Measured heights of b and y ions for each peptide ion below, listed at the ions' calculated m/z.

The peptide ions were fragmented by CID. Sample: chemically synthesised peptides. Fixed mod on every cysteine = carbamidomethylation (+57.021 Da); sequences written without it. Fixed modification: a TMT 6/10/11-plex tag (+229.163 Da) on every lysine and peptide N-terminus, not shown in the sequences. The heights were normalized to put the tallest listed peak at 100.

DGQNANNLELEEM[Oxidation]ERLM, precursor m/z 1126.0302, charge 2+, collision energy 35
345.197 50 b1
419.243 17 y3
530.277 17 b3
644.320 33 b4
715.357 17 b5
824.364 33 y6
829.400 33 b6
943.443 33 b7
953.407 33 y7
994.963 50 b15^2
1051.505 100 b16^2
1056.527 50 b8
1066.491 50 y8
1185.570 67 b9
1298.654 33 b10
1427.696 67 b11
1556.739 33 b12
1906.863 33 y16

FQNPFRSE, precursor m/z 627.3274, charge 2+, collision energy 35
235.092 5 y2
375.182 2 y6^2
377.239 22 b1
391.194 5 y3
439.212 1 y7^2
505.297 35 b2
510.285 100 b6^2
538.262 4 y4
553.801 34 b7^2
619.340 86 b3
635.315 28 y5
716.393 5 b4
749.358 21 y6
863.461 30 b5
877.416 25 y7

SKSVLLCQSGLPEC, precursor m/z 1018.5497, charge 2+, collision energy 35
405.144 34 y3
518.228 3 y4
623.883 6 b7^2
662.281 1 y6
674.460 4 b2
687.913 17 b8^2
731.429 18 b9^2
759.939 62 b10^2
761.492 4 b3
790.340 1 y7
816.481 100 b11^2
860.561 9 b4
865.008 6 b12^2
929.529 49 b13^2
950.371 4 y8
973.645 17 b5
1086.729 21 b6
1176.539 1 y10
1246.759 8 b7
1374.818 8 b8
1461.850 5 b9
1518.871 7 b10
1631.955 59 b11

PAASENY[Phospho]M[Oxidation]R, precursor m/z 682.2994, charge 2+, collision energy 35
322.154 3 y2
327.223 17 b1
340.117 2 y4^2
398.260 83 b2
448.154 2 y6^2
469.297 100 b3
483.673 5 y7^2
519.192 11 y8^2
556.329 70 b4
565.184 15 y3
685.372 24 b5
799.415 34 b6
808.270 4 y5
895.302 62 y6
966.339 53 y7
1037.376 21 y8
1042.444 45 b7
1189.480 43 b8

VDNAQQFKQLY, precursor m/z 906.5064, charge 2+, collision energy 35
329.239 6 b1
444.266 43 b2
558.308 8 b3
629.346 7 b4
695.398 40 b8^2
757.404 11 b5
759.427 100 b9^2
780.482 13 y4
815.969 65 b10^2
885.463 10 b6
927.550 11 y5
1032.531 9 b7
1055.609 10 y6
1183.667 9 y7
1254.704 8 y8
1368.747 46 y9
1389.789 3 b8
1483.774 15 y10

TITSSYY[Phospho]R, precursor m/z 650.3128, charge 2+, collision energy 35
331.218 40 b1
418.149 6 y2
444.302 42 b2
545.350 37 b3
581.212 9 y3
632.382 100 b4
668.244 22 y4
719.414 30 b5
755.276 35 y5
856.324 71 y6
882.477 42 b6
969.408 43 y7
1125.507 32 b7

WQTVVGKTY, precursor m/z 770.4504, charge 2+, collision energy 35
416.250 39 b1
544.308 37 b2
562.829 2 y8^2
629.390 92 b7^2
640.387 12 y3
645.356 36 b3
679.913 100 b8^2
697.408 83 y4
744.424 55 b4
796.477 75 y5
843.493 58 b5
895.545 33 y6
900.514 12 b6
996.593 55 y7
1124.651 52 y8

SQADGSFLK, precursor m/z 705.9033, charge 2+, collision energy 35
317.202 6 b1
376.276 16 y1
445.261 11 b2
489.360 8 y2
516.298 7 b3
631.325 96 b4
636.428 7 y3
688.346 6 b5
723.460 5 y4
775.378 10 b6
780.482 100 y5
895.509 14 y6
922.447 10 b7
966.546 15 y7
1035.531 15 b8
1094.604 5 y8

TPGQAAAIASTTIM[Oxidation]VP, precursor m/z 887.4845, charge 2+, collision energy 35
331.218 17 b1
362.174 8 y3
684.388 17 b5
755.425 17 b6
764.386 8 y7
826.462 33 b7
835.423 17 y8
939.546 100 b8
1010.583 67 b9
1097.615 17 b10
1198.663 25 b11
1299.711 17 b12
1412.795 25 b13

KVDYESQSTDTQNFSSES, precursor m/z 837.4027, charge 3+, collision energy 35
322.124 2 y3
401.265 5 b3^2
409.157 7 y4
547.318 12 b5^2
556.225 4 y5
587.428 2 b1
590.834 5 b6^2
654.864 23 b7^2
670.268 11 y6
686.497 2 b2
698.380 9 b8^2
748.904 21 b9^2
798.326 12 y7
801.523 13 b3
806.417 45 b10^2
856.941 12 b11^2
899.374 8 y8
920.970 59 b12^2
964.587 1 b4
977.992 38 b13^2
1014.401 6 y9
1051.526 100 b14^2
1095.042 42 b15^2
1115.449 3 y10
1138.558 18 b16^2
1202.481 4 y11
1203.079 2 b17^2
1330.539 2 y12
1417.571 1 y13

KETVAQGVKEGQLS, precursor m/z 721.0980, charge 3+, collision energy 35
358.739 18 b2^2
409.263 30 b3^2
445.761 6 y6^2
458.797 27 b4^2
494.316 42 b5^2
495.295 3 y7^2
558.345 39 b6^2
586.856 100 b7^2
587.428 33 b1
623.354 9 y10^2
636.390 33 b8^2
815.019 42 b9^2
817.518 6 b3
879.540 21 b10^2
890.514 33 y6
908.051 21 b11^2
916.587 15 b4
972.080 45 b12^2
987.624 15 b5
989.583 9 y7
1028.622 3 b13^2
1046.604 27 y8
1115.682 6 b6
1172.704 3 b7
1174.663 6 y9
1245.700 12 y10

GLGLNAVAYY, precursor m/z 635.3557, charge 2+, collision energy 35
345.145 35 y2
416.182 15 y3
515.250 6 y4
570.381 3 b4
755.461 9 b6
854.530 38 b7
925.567 100 b8
1088.630 6 b9

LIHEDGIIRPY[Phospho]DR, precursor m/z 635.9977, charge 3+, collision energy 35
315.618 2 y4^2
343.254 6 b1
361.724 3 b4^2
393.668 7 y5^2
419.237 5 b5^2
447.748 10 b6^2
450.210 5 y6^2
456.338 9 b2
504.290 6 b7^2
506.752 2 y7^2
533.176 1 y3
535.263 100 y8^2
560.832 2 b8^2
592.777 15 y9^2
593.397 19 b3
630.228 15 y4
638.882 2 b9^2
722.440 9 b4
725.827 3 y11^2
782.369 4 y12^2
786.329 2 y5
808.924 3 b11^2
837.467 42 b5
866.437 52 b12^2
894.488 2 b6
899.414 1 y6
1007.572 3 b7
1069.519 2 y8
1120.656 4 b8
1276.757 1 b9

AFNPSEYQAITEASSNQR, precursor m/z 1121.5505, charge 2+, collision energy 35
417.220 4 y3
448.276 40 b2
504.252 9 y4
538.770 1 y10^2
562.319 100 b3
591.284 20 y5
602.799 1 y11^2
659.371 8 b4
662.322 58 y6
746.403 19 b5
748.852 2 y13^2
791.364 26 y7
792.368 10 y14^2
840.895 2 y15^2
875.446 83 b6
892.412 83 y8
897.916 2 y16^2
1005.496 43 y9
1038.509 31 b7
1076.533 58 y10
1166.568 44 b8
1204.592 32 y11
1237.605 52 b9
1350.689 62 b10
1367.655 66 y12
1451.737 14 b11
1496.698 16 y13
1580.779 19 b12
1583.730 11 y14
1651.817 11 b13
1680.782 88 y15
1738.849 4 b14
1794.825 21 y16
1939.923 2 b16
1941.894 16 y17